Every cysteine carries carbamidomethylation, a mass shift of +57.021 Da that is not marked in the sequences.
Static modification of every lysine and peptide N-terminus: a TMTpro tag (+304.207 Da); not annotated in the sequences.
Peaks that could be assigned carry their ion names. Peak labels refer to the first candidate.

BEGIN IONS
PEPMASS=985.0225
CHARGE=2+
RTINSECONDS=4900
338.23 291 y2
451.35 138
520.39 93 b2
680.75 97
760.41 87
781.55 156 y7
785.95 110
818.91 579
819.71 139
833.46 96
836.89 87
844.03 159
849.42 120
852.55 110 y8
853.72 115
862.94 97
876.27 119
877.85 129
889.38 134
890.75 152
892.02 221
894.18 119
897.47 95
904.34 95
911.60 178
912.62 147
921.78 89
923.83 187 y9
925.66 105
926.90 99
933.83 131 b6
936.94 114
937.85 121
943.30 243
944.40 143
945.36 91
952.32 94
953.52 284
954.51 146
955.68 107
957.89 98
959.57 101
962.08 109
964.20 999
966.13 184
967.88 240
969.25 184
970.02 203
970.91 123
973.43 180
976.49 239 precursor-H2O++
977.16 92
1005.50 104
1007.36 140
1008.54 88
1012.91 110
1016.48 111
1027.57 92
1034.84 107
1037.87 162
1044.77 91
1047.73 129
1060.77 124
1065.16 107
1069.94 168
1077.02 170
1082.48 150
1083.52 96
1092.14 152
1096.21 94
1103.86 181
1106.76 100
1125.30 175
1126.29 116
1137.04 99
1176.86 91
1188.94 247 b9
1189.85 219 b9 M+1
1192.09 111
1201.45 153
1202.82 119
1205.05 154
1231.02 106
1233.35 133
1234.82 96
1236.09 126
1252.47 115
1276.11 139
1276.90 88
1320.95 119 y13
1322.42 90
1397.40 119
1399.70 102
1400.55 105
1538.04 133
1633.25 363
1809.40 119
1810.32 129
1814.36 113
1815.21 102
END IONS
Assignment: QSELNGIAASLGADYR 0.90
PTMs: only the fixed ones; Molecular formula: C78[13C]7H138N22[15N]2O29; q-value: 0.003; From protein: DNA topoisomerase 2-binding protein 1 (TOPBP1, Q92547); Protein positions: 920-935; Observed mass: 1968.030 Da; Stretches of unproven order: Q1-S2, L4-G6, S10-D14, Y15-R16

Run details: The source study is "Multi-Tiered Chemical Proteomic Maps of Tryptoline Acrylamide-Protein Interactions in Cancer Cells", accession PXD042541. Derived from Homo sapiens. Human cancer cells treated with alkynylated stereoprobes; labelled proteins enriched and analysed by multiplexed chemoproteomic LC-MS/MS on Orbitrap Fusion/Eclipse. The sample: strain: Ramos; material: cells. Enzyme used for proteolysis: trypsin. Fragmentation | CID. Low-resolution MS/MS; allow 0.5 m/z on fragment masses.